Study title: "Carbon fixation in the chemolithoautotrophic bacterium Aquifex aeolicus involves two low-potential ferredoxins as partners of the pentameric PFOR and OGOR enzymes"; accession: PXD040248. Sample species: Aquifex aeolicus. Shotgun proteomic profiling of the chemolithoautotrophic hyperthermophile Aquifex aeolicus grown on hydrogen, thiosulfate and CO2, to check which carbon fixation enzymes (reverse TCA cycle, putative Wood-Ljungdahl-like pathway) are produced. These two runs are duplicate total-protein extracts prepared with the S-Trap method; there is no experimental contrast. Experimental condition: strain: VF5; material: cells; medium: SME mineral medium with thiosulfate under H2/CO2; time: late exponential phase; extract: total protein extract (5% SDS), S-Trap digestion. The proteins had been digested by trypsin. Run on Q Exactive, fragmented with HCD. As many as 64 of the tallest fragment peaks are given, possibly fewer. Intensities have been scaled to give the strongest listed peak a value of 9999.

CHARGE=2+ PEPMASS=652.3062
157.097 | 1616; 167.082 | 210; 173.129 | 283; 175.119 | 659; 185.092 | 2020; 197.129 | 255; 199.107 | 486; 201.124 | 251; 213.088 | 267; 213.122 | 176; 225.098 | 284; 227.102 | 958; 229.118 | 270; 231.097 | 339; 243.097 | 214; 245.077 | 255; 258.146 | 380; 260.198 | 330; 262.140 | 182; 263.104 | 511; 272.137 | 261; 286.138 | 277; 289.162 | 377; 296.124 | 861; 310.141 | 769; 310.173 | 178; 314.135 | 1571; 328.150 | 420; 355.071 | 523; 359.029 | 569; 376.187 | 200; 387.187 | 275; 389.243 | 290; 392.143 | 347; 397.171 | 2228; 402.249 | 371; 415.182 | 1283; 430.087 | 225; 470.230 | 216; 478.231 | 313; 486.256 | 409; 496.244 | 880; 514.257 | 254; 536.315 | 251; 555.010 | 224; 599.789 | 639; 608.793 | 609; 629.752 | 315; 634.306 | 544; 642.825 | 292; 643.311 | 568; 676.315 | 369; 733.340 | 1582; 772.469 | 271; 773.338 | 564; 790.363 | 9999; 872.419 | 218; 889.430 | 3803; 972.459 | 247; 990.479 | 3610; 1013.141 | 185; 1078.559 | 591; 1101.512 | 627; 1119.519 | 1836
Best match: SPETVGGNC(cam)LNR
Certainty: secure
Other possibilities: none
Modified residues: carbamidomethylation on C9 | Error: -0.6 ppm | Share of listed intensity explained: 81% | Cleavages seen: 10 of 11 | Taxon: Aquifex aeolicus | Measured neutral mass: 1302.598 Da | Specificity: one end was not made by the enzyme
Fragment assignments:
y_7 790.363
y_8 889.430
y_9 990.479
b_4-H2O 397.171
b_2 185.092
y_10 1119.519
a_2 157.097
y_6 733.340
b_3 314.135
b_4 415.182
int(PE) 227.102
b_5-H2O 496.244
b_3-H2O 296.124
int(PET-H2O) 310.141
y_1 175.119
y_11-H2O²⁺ 599.789
y_10-H2O 1101.512
y_11²⁺ 608.793
y_7-NH3 773.338
int(PE-CO) 199.107
int(PET) 328.150
int(TVG) 258.146
y_2 289.162
y_3 402.249
y_5 676.315
int(ET) 231.097
int(TV-CO) 173.129
a_3 286.138
a_4 387.187
int(ET-H2O) 213.088
y_2-NH3 272.137
int(TV) 201.124
y_9-H2O 972.459
b_2-H2O 167.082